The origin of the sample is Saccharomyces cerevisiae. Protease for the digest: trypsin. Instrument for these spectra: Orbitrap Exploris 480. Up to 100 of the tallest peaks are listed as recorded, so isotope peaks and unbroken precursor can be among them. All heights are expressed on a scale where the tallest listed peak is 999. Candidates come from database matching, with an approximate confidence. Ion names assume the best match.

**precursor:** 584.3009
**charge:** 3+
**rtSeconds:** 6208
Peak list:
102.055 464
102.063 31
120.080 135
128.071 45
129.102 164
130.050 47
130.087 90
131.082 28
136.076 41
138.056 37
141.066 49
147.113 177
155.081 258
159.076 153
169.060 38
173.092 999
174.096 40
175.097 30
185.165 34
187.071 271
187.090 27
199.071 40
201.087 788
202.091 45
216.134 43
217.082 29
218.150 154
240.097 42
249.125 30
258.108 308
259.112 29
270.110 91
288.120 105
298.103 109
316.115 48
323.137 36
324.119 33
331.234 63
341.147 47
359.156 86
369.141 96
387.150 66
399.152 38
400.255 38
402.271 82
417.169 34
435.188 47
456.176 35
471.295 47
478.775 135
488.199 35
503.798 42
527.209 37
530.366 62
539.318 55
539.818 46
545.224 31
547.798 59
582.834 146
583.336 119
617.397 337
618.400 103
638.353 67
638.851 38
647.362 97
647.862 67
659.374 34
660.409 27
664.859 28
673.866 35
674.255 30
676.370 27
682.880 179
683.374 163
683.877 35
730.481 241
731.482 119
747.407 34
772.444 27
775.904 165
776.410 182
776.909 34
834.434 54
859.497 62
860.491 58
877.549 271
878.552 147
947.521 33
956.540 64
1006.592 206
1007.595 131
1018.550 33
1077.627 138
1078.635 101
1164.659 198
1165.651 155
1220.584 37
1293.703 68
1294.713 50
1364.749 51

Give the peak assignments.
173.092 a2, 201.087 b2, 102.055 immonium E, 617.397 y6, 258.108 b3, 877.549 y8, 187.071 int(EG), 730.481 y7, 1006.592 y9, 1164.659 y11, 776.410 y15 2+ isotope, 682.880 y13 2+, 147.113 y1, 775.904 y15 2+, 129.102 y1-H2O, 218.150 y2, 159.076 int(SA), 878.552 y8 isotope, 1077.627 y10, 120.080 immonium F, 1007.595 y9 isotope, 731.482 y7 isotope, 298.103 int(EGE-H2O), 288.120 int(AES), 618.400 y6 isotope, 1078.635 y10 isotope, 647.362 y12 2+, 369.141 b4-H2O, 270.110 int(AES-H2O), 130.087 y1-NH3, 359.156 a4, 402.271 y4, 1293.703 y12, 638.353 y12-H2O 2+, 647.862 y12 2+ isotope, 387.150 b4, 331.234 y3, 530.366 y5, 539.318 y10 2+, 1364.749 y13, 1294.713 y12 isotope, 141.066 int(SA-H2O), 316.115 int(EGE), 435.188 int(SAEF), 539.818 y10 2+ isotope, 202.091 b2 isotope, 216.134 int(SK), 503.798 y9 2+, 240.097 b3-H2O, 174.096 a2 isotope, 199.071 int(ES-H2O), 169.060 int(EG-H2O), 400.255 int(ISKA), 638.851 y12-H2O 2+ isotope, 673.866 y13-H2O 2+, 776.909 y15 2+ 2nd isotope, 674.255 b7, 217.082 int(ES), 259.112 b3 isotope, 131.082 int(SA-CO)

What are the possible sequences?
AEGEAESAEFISKALAK
Certainty: secure, 99%

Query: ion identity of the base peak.
The ion a2 gives the peak at m/z 173.092; it corresponds to the first 2 residues (AE), charge 1+, minus CO.

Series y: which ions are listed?
y1, y2, y3, y4, y5, y6, y7, y8, y9, y10, y11, y12, y13 and y15.